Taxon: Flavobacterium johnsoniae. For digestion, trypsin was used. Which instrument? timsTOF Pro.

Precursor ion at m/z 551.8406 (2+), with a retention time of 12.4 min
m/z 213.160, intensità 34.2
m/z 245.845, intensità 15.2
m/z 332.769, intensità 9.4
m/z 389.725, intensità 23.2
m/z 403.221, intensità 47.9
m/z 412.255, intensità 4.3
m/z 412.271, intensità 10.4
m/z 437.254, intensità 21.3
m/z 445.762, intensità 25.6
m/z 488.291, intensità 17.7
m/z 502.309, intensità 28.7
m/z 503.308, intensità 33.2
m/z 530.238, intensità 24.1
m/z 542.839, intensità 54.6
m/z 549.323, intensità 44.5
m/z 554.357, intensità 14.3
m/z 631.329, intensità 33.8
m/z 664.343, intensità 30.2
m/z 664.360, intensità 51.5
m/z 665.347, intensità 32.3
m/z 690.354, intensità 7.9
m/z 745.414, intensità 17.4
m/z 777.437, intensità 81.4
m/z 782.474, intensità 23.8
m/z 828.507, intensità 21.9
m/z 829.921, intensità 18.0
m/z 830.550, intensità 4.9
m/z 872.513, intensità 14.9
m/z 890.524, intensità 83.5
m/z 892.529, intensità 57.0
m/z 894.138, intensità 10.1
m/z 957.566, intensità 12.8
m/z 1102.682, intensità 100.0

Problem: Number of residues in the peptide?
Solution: 9 residues.

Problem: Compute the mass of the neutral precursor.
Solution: 1101.667 Da, where the mass equals 2 times (m/z − 1.00728).

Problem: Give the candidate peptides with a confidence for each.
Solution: VLILDHHKK
Reliability: firm

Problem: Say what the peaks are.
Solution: b2 (213.16); int HHK (403.22); y3 (412.27); y7-NH3(2+) (437.25); y7(2+) (445.76); y8(2+) (502.31); precursor-H2O(2+) (542.84); y4 (549.32); b5 (554.36); y5 (664.36); y6 (777.44); y7-H2O (872.51); y7 (890.52); precursor (1102.68)

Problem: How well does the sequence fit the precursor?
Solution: Against the calculated m/z of 551.8402, the error is +0.7 ppm.

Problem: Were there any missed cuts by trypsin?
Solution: 1 (after K8).

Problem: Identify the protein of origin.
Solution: Translocation and assembly module TamB C-terminal domain-containing protein (SAMN05444388_10262, A0A1M5IEC4), residues 51 to 59; number of other genes with the same peptide: 1.